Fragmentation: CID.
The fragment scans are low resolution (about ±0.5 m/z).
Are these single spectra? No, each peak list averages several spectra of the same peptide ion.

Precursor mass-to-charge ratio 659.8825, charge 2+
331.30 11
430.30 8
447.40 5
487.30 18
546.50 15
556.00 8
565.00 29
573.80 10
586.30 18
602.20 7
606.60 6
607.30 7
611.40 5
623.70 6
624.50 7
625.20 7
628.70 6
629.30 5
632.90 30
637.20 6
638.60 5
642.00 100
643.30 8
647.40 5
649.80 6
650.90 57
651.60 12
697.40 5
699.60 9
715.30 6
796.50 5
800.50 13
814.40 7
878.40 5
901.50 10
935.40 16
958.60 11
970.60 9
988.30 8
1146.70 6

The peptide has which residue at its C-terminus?
Lysine [K].

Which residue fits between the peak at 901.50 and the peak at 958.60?
They sit 57.10 apart, and that matches glycine (G) (residue mass 57.02).

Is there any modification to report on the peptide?
Nope.

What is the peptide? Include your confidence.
{"ATSTGTTIVGVIAK": "99%"}

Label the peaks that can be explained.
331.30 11 y3
430.30 8 y4
447.40 5 unassigned
487.30 18 y5
546.50 15 unassigned
556.00 8 unassigned
565.00 29 y12-H2O++
573.80 10 y12++
586.30 18 y6
602.20 7 b7-H2O
606.60 6 unassigned
607.30 7 unassigned
611.40 5 unassigned
623.70 6 unassigned
624.50 7 y13++
625.20 7 unassigned
628.70 6 unassigned
629.30 5 unassigned
632.90 30 unassigned
637.20 6 unassigned
638.60 5 unassigned
642.00 100 unassigned
643.30 8 unassigned
647.40 5 unassigned
649.80 6 unassigned
650.90 57 p-H2O++
651.60 12 unassigned
697.40 5 unassigned
699.60 9 y7
715.30 6 b8-H2O
796.50 5 unassigned
800.50 13 y8
814.40 7 b9-H2O
878.40 5 unassigned
901.50 10 y9
935.40 16 unassigned
958.60 11 y10
970.60 9 b11-H2O
988.30 8 unassigned
1146.70 6 y12

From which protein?
Probable proteasome subunit beta type-2 (pup1, Q09841), residues 31 to 44.

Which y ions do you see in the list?
y3, y4, y5, y6, y7, y8, y9, y10, y12 and y13.